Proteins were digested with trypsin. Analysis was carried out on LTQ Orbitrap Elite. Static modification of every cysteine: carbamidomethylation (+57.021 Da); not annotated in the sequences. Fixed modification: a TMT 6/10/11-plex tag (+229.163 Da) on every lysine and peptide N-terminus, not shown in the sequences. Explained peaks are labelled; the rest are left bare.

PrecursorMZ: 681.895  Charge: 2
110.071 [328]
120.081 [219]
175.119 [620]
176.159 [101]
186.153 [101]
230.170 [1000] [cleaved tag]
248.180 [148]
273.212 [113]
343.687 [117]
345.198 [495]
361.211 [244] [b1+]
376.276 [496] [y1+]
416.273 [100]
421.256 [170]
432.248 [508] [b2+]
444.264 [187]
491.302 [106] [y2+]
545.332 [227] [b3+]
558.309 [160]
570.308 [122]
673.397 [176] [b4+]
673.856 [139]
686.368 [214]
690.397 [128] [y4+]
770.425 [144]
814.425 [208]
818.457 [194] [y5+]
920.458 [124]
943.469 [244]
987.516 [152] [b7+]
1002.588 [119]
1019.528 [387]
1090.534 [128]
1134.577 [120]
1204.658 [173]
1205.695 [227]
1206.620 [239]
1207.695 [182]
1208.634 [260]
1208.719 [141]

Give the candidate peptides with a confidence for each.
MAIQQADK - 99%